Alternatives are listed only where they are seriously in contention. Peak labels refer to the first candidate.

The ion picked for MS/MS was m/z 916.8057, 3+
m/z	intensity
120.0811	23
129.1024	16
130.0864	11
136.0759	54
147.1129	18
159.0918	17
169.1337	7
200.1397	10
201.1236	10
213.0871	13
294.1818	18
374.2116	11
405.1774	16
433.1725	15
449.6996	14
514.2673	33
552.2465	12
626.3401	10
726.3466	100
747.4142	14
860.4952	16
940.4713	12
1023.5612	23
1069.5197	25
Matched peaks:
147.1129,y1+ +K
294.1818,y2+ +F
514.2673,y4+ +GY
726.3466,y6+ +PN(+0.98)
940.4713,y8+ +TI
1069.5197,y9+ +E
747.4142,b7+
374.2116,b7++
860.4952,b8+ +L
1023.5612,b9+ +Y
626.3401,b11++ +LD
129.1024,y1-H2O+
130.0864,y1-NH3+
169.1337,a2+
213.0871,internal-PN(+0.98)
433.1725,internal-PN(+0.98)GY
120.0811,F immonium
136.0759,Y immonium
Best candidate: VPTAIHQLYLDSNNIETIPN(+0.98)GYFK - 90%
Elemental formula: C126H190N30O39 | Calculated mass: 2747.3806 Da | Mass error: +5.3 ppm | Backbone bonds with an ion: 10 of 23 | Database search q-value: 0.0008 | From protein: Proline and arginine rich end leucine rich repeat protein (PRELP, A0A5F5PMQ1) | Protein positions: 259-282 | Organism: Equus caballus | Measured neutral mass: 2747.395 Da

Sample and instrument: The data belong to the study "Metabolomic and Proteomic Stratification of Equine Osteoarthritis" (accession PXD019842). Source species: Equus caballus. Recorded for this sample: material: synovial fluid; extract: ProteoMiner depleted. Cleavage enzyme: trypsin. Instrument = Q Exactive.